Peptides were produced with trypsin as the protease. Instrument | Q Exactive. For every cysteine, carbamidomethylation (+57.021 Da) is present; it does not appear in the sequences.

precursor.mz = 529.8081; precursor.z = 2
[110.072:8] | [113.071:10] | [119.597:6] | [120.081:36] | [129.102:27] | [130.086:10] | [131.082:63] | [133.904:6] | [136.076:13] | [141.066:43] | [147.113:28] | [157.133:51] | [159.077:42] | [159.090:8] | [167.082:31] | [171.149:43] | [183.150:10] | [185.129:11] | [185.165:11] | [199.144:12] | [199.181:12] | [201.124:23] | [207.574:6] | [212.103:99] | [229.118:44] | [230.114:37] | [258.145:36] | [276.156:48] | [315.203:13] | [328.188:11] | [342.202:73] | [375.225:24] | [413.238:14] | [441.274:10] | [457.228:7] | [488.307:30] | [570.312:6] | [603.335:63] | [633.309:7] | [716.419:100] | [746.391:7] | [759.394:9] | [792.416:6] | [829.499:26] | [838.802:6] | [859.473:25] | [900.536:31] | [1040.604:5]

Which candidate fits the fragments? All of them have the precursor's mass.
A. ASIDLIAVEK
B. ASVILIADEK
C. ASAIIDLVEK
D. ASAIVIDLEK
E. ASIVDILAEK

Answer: C

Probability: 99%
Assigned peaks: 147.113 (y1+), 276.156 (y2+), 375.225 (y3+), 488.307 (y4+), 603.335 (y5+), 716.419 (y6+), 829.499 (y7+), 900.536 (y8+), 159.077 (b2+), 230.114 (b3+), 129.102 (y1-H2O+), 130.086 (y1-NH3+), 258.145 (y2-H2O+), 141.066 (b2-H2O+), 212.103 (b3-H2O+), 131.082 (a2+), 157.133 (internal-AI-CO), 185.129 (internal-AI), 201.124 (internal-ID-CO), 229.118 (internal-ID), 328.188 (internal-DLV), 342.202 (internal-IID), 413.238 (internal-AIID), 441.274 (internal-IDLV), 457.228 (internal-DLVE)